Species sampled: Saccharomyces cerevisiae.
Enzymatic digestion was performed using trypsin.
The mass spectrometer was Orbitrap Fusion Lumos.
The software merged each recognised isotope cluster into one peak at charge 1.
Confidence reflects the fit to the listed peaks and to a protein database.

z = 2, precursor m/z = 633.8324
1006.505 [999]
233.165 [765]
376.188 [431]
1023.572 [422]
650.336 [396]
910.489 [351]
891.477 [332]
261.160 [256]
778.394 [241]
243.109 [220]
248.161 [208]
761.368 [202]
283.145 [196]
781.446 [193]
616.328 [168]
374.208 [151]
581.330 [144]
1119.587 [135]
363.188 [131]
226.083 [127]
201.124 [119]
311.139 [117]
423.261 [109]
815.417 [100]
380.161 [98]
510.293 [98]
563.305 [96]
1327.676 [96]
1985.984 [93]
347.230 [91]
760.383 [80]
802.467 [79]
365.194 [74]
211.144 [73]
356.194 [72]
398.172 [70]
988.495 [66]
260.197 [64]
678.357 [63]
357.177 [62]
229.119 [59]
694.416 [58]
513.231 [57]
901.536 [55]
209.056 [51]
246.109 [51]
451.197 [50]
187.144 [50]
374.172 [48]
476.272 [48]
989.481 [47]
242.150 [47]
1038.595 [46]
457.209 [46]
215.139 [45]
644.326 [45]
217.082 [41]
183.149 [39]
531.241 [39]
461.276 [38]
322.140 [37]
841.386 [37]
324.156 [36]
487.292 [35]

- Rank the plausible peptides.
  {"FLDLQSSIDTK": 0.99}

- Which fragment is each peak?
  248.161 y(2); 363.188 y(3); 476.272 y(4); 563.305 y(5); 650.336 y(6); 778.394 y(7); 891.477 y(8); 1006.505 y(9); 1119.587 y(10); 261.160 b(2); 376.188 b(3); 760.383 y(7)-H2O; 761.368 y(7)-NH3; 988.495 y(9)-H2O; 989.481 y(9)-NH3; 233.165 a(2); 201.124 SI internal; 217.082 DT internal; 229.119 LD internal; 242.150 LQ internal; 357.177 DLQ internal

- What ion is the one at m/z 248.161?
  That peak, m/z 248.161, is y(2): the last 2 residues (TK), charge 1+.

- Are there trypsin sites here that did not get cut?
  Zero.

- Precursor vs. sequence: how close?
  Error -0.1 ppm vs. calculated m/z 633.8324.